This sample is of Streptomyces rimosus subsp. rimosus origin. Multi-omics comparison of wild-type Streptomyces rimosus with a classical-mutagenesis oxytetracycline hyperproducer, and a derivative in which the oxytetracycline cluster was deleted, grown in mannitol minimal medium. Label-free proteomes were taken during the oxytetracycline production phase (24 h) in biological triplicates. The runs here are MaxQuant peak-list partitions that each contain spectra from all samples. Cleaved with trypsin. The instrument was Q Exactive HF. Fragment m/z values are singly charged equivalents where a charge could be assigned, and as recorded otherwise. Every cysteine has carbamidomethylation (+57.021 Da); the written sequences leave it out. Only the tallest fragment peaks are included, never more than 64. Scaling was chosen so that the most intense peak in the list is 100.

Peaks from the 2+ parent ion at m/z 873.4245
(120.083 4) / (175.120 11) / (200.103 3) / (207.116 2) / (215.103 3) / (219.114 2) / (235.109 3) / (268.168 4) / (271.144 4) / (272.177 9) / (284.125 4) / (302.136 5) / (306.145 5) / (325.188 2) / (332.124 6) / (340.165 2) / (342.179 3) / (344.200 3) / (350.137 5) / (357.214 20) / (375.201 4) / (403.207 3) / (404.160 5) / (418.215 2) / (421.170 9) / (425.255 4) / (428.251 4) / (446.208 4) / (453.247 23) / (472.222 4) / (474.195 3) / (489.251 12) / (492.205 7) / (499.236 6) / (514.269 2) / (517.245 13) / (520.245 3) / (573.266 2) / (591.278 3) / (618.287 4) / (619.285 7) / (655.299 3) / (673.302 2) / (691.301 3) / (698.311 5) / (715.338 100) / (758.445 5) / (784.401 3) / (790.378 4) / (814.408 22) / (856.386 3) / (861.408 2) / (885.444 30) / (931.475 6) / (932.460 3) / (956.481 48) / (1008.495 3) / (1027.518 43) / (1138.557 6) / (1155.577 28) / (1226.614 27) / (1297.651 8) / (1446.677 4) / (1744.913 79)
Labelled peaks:
  175.120 y1
  375.201 y3
  618.287 y6
  715.338 y7
  814.408 y8
  885.444 y9
  956.481 y10
  1027.518 y11
  1155.577 y12
  1226.614 y13
  1297.651 y14
  215.103 b2
  302.136 b3
  520.245 b5
  591.278 b6
  790.378 b8
  861.408 b9
  698.311 y7-NH3
  1138.557 y12-NH3
  284.125 b3-H2O
  573.266 b6-H2O
  200.103 int(AQ)
  219.114 int(FA)
  235.109 int(SF)
  268.168 int(AVP)
  306.145 int(SFA)
  325.188 int(AVPG)
  332.124 int(DSF-H2O)
  342.179 int(AAQA)
  350.137 int(DSF)
  421.170 int(DSFA)
  120.083 imm F
Peptide candidates:
- VDSFAAQAAAVPGGEAER 0.99
Mass error: -2.0 ppm | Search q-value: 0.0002 | Protein: NADH-quinone oxidoreductase subunit N (nuoN1, A0ABY3Z5N1) | Organism: Streptomyces rimosus | Observed mass: 1744.834 Da